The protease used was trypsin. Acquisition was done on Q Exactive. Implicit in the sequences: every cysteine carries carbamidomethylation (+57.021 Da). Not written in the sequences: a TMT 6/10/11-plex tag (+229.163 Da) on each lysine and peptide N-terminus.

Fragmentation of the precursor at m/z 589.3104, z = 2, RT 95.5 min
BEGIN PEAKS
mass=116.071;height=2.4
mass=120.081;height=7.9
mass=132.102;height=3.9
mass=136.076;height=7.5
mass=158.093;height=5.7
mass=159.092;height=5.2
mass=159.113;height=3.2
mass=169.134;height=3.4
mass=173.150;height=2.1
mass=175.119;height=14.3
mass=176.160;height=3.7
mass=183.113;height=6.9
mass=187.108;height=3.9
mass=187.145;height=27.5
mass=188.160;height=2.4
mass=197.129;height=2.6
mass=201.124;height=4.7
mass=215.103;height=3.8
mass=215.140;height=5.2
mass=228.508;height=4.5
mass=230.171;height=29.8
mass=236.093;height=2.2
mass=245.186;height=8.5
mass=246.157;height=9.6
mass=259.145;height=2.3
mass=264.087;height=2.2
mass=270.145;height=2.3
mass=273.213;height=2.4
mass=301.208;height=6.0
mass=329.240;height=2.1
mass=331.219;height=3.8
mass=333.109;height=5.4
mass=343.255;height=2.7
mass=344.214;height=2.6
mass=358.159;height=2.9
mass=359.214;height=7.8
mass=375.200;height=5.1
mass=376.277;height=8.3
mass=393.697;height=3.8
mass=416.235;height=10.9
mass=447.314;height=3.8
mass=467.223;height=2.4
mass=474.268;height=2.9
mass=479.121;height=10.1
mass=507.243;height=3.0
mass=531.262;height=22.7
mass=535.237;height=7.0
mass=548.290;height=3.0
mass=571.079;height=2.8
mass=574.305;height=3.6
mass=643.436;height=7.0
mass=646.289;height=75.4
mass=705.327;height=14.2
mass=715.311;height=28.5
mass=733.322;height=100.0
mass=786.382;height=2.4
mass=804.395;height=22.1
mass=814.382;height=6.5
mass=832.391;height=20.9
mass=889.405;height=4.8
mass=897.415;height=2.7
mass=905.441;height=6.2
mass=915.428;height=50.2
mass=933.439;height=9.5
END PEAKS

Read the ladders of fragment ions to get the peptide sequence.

Precursor m/z = 589.3104, charge = 2+, neutral mass = 1176.606 Da.

Here is the b series, read from the N-terminus and starting from a proton (1.007):
b1 301.208: +300.201 = A with the terminal +229.16
b2 416.235: +115.027 = D
b3 531.262: +115.027 = D
b4 646.289: +115.027 = D
b5 733.322: +87.033 = S
b6 832.391: +99.069 = V
b7 933.439: +101.048 = T
Subtract the last b ion from the whole peptide (MH+, less water): 226.16 = a mass that would fit L/I + L/I

These steps get as far as ADDDSVT<226.16>, leaving the gaps open.

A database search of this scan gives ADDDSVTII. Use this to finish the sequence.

Gap 226.16 -> II (226.168)
Calculated mass 1176.608 Da; observed 1176.606 Da.

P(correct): 99%
Peak labels: 132.10 (y1+); 159.11 (int(SV-CO)); 183.11 (int(VT-H2O)); 187.11 (int(SV)); 187.15 (int(TI-CO)); 197.13 (int(TI-H2O)); 201.12 (int(VT)); 215.14 (int(TI)); 230.17 (cleaved tag); 245.19 (y2+); 273.21 (a1+); 301.21 (b1+); 416.24 (b2+); 531.26 (b3+); 646.29 (b4+); 705.33 (a5+); 715.31 (b5-H2O+); 733.32 (b5+); 804.40 (a6+); 814.38 (b6-H2O+); 832.39 (b6+); 905.44 (a7+); 915.43 (b7-H2O+); 933.44 (b7+)